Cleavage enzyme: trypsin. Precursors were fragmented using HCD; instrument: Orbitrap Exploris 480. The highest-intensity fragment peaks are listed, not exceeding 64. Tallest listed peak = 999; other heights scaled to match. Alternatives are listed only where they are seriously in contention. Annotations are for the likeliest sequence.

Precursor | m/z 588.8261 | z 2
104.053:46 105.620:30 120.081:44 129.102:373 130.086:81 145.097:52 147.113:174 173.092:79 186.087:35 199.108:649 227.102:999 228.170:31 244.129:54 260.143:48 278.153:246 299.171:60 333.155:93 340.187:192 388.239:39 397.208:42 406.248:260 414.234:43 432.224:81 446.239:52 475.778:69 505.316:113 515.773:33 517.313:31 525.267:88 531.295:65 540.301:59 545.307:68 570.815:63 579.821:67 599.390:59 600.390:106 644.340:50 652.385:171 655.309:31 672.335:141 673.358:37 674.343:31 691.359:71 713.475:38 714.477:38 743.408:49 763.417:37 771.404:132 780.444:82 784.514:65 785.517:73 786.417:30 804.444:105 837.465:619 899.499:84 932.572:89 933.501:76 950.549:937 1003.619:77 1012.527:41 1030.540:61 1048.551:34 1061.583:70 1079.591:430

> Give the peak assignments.
104.053	imm M
120.081	imm F
129.102	y1-H2O+
130.086	y1-NH3+
147.113	y1+
186.087	internal-GQ
199.108	a2+
227.102	b2+
228.170	internal-VK
260.143	y2-H2O+
278.153	y2+
299.171	internal-LGQ
333.155	internal-GQF
340.187	b3+
388.239	y3-H2O+
397.208	b4+
406.248	y3+
432.224	internal-GQFV
446.239	internal-LGQF
475.778	y8++
505.316	y4+
515.773	b9++
525.267	b5+
531.295	y9-H2O++
540.301	y9++
579.821	precursor-H2O++
644.340	a6+
652.385	y5+
655.309	b6-NH3+
672.335	b6+
743.408	a7+
763.417	y6-NH3+
771.404	b7+
780.444	y6+
837.465	y7+
899.499	b8+
950.549	y8+
1012.527	b9-H2O+
1030.540	b9+
1061.583	y9-H2O+
1079.591	y9+

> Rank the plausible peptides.
* PELGQFVKMK (99%)

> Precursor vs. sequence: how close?
Computed m/z 588.8259, giving +0.3 ppm error.

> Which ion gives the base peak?
Ion b2+ is the peak at m/z 227.102: the first 2 residues (PE), charge 1+.

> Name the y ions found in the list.
y1, y2, y3, y4, y5, y6, y7, y8 and y9.